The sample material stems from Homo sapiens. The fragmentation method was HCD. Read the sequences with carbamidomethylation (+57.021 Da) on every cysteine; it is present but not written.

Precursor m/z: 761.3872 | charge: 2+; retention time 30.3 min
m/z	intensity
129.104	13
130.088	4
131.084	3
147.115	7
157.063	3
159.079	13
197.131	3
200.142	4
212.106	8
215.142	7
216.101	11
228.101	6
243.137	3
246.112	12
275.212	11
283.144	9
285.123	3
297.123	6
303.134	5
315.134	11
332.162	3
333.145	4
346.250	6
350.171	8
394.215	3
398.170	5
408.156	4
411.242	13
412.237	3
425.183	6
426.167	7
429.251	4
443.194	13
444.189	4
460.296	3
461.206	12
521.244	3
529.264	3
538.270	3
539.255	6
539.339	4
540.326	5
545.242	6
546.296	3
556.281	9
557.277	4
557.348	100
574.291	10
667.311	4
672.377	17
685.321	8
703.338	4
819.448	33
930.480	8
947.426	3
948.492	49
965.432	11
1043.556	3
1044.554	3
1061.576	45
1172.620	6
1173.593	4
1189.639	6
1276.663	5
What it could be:
#1 TGSSQLEFDPNAKK | secure, 99%
PTMs: none
Elemental formula: C65H104N18O24
Calculated mass: 1520.7471 Da
Error: +8.4 ppm
Share of listed intensity explained: 84%
Source protein: Stromelysin-1 (MMP3, P08254)
Protein positions: 451-464
Precursor neutral mass: 1520.760 Da
Order not fixed by the main ion series: T1-G2
Interpreted peaks: 557.348 y5, 948.492 y8, 1061.576 y9, 819.448 y7, 672.377 y6, 159.079 b2, 411.242 int(PNAK), 443.194 b5-H2O, 129.104 y1-H2O, 461.206 b5, 246.112 b3, 275.212 y2, 216.101 int(SQ), 315.134 b4-H2O, 965.432 b9, 574.291 b6, 283.144 int(PNA), 556.281 b6-H2O, 212.106 int(PN), 930.480 y8-H2O, 685.321 b7-H2O, 147.115 y1, 215.142 int(LE-CO), 228.101 b3-H2O, 1172.620 y10-NH3, 346.250 y3, 1189.639 y10, 398.170 int(DPNA), 540.326 y5-NH3, 1276.663 y11, 303.134 int(SSQ), 703.338 b7, 333.145 b4, 200.142 int(AK), 130.088 y1-NH3, 285.123 int(SSQ-H2O), 131.084 a2, 1044.554 y9-NH3, 546.296 a6, 243.137 int(LE), 947.426 b9-H2O, 460.296 y4